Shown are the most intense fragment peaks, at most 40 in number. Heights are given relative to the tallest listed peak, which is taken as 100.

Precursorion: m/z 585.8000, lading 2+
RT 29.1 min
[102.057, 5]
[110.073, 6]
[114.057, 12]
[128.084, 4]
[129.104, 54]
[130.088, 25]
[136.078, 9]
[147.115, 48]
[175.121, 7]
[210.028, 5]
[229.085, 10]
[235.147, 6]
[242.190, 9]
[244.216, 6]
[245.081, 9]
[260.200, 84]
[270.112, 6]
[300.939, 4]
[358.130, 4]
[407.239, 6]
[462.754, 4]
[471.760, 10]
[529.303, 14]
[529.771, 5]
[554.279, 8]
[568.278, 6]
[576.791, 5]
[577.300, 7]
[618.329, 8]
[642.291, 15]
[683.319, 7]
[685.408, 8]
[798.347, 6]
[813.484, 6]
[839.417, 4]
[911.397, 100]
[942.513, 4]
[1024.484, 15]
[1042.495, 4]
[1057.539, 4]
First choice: (ac)-ADEQRPGDLK (99%)
Modified residues: acetylation on the N-terminus
Calculated mass: 1169.5677 Da
Cleavages seen: 7 of 9
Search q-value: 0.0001
Observed mass: 1169.585 Da
Residues whose order the peaks leave open: P6-D8
Fragment matches:
911.397	b8
260.200	y2
129.104	y1-18
147.115	y1
130.088	y1-17
642.291	b5
1024.484	b9
529.303	y5
114.057	b1
229.085	b2
471.760	y8^2+
242.190	y2-18
245.081	internal-DE
685.408	y6
407.239	y7^2+
270.112	internal-PGD
102.057	imm. E
576.791	p-18^2+
942.513	y8
1057.539	y9
462.754	y8-18^2+
358.130	b3

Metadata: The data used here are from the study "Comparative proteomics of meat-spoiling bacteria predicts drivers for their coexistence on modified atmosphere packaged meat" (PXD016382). Sample details: material: bacterial cells; medium: meat simulation medium; time: exponential growth phase. Enzymatic digestion was performed using trypsin. Spectra were acquired by HCD fragmentation; the instrument was Q Exactive HF-X.